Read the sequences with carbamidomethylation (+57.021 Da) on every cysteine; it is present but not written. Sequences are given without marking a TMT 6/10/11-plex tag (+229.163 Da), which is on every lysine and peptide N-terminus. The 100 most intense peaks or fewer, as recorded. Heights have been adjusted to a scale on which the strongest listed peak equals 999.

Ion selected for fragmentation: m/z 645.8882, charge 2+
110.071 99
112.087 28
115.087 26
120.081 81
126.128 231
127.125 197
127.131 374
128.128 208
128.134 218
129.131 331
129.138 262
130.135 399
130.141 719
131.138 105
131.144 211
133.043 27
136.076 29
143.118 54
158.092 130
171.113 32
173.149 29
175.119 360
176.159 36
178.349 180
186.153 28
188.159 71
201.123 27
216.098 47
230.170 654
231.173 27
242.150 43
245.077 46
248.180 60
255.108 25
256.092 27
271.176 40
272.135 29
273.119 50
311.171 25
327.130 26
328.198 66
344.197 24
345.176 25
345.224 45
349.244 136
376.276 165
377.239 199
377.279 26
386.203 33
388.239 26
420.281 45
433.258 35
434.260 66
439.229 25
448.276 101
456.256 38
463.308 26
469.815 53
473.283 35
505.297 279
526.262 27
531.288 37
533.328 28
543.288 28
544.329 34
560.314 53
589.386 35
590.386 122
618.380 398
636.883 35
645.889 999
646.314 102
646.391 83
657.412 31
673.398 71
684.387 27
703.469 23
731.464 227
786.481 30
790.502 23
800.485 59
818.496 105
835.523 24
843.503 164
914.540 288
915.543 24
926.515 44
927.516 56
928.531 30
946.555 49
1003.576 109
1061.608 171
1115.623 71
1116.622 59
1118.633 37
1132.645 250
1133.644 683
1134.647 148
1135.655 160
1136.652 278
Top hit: FAGILSQGLR - 99%
Calculated mass: 1289.7659 Da
Mass error: -3.1 ppm
Share of listed intensity explained: 71%
Bonds covered: 9 of 9
Specificity: one end was not made by the enzyme
Peak identities: 175.119 y(1), 345.224 y(3), 473.283 y(4), 560.314 y(5), 673.398 y(6), 786.481 y(7), 843.503 y(8), 914.540 y(9), 377.239 b(1), 448.276 b(2), 505.297 b(3), 618.380 b(4), 731.464 b(5), 818.496 b(6), 946.555 b(7), 1003.576 b(8), 158.092 y(1)-17, 271.176 y(2)-17, 328.198 y(3)-17, 456.256 y(4)-17, 543.288 y(5)-17, 800.485 b(6)-18, 349.244 a(1), 420.281 a(2), 590.386 a(4), 703.469 a(5), 790.502 a(6), 636.883 prec-18^2+, 645.889 prec^2+, 143.118 int GI-28, 171.113 int GI, 201.123 int LS, 216.098 int SQ, 242.150 int AGI, 255.108 int SQG-18, 273.119 int SQG, 386.203 int LSQG, 112.087 R-17 immonium, 120.081 F immonium, 230.170 cleaved tag, 126.128 tag reporter, 127.125 tag reporter, 127.131 tag reporter, 128.128 tag reporter, 128.134 tag reporter, 129.131 tag reporter, 129.138 tag reporter, 130.135 tag reporter, 130.141 tag reporter, 131.138 tag reporter, 131.144 tag reporter, 231.173 cleaved tag isotope, 646.391 prec^2+ isotope, 915.543 y(9) isotope

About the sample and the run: Species listed for the study: Homo sapiens and Mus musculus. Recorded for this sample: material: patient-derived xenograft tumor; clinical group: ER-positive breast cancer; fraction: 04. The protease here was trypsin. For these measurements the instrument was LTQ Orbitrap and fragmentation was done by HCD.